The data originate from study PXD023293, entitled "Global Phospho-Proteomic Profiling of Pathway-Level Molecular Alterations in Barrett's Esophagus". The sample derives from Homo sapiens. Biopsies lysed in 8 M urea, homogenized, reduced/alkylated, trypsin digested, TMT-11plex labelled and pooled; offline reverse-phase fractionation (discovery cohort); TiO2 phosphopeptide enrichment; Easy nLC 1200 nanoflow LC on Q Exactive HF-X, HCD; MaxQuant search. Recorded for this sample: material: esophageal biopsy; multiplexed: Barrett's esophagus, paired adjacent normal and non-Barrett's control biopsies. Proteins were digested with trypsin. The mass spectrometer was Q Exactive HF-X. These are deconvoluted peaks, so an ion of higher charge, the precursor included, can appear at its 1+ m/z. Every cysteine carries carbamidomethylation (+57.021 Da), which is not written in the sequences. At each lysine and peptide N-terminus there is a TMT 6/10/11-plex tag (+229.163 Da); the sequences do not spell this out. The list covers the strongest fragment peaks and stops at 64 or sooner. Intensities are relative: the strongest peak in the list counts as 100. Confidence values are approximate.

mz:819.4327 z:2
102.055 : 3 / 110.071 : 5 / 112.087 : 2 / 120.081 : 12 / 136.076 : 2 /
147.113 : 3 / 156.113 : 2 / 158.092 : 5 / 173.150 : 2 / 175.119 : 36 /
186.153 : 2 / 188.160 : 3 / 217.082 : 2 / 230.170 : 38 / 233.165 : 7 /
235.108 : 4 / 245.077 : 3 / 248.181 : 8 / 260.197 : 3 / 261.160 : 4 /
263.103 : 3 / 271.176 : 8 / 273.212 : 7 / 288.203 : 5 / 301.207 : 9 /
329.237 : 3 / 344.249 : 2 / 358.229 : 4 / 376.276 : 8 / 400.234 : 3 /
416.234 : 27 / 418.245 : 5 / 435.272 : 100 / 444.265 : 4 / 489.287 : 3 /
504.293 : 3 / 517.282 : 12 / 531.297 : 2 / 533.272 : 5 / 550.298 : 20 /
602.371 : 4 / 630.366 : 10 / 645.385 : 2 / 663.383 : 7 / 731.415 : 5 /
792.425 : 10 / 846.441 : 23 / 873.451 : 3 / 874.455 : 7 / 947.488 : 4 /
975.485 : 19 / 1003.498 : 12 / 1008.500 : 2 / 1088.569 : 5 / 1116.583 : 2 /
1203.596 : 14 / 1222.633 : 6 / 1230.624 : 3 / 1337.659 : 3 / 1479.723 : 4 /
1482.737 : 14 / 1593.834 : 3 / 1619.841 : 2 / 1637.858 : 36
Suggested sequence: ADTLTDEIN[Deamidated]FLR 0.99
Formula: C69[13C]4H117N16[15N]O25; Precursor mass error: -0.2 ppm; Intensity explained: 81%; Bond coverage: 11 of 11; Precursor neutral mass: 1636.851 Da; Stretches of unproven order: none
Fragment assignments:
immonium E: 102.055
immonium R-NH3: 112.087
immonium F: 120.081
y1-NH3: 158.092
y1: 175.119
internal DT: 217.082
tag ion: 230.170
internal FL-CO: 233.165
internal N[Deamidated]F-CO: 235.108
internal DE: 245.077
internal FL: 261.160
internal N[Deamidated]F: 263.103
y2-NH3: 271.176
a1: 273.212
y2: 288.203
b1: 301.207
b2: 416.234
y3-NH3: 418.245
y3: 435.272
a3: 489.287
b3: 517.282
y4-NH3: 533.272
y4: 550.298
a4: 602.371
b4: 630.366
y5: 663.383
b5: 731.415
y6: 792.425
b6: 846.441
a7: 947.488
b7: 975.485
y8: 1008.500
b8: 1088.569
b9: 1203.596
y10: 1222.633
y11: 1337.659
precursor: 1637.858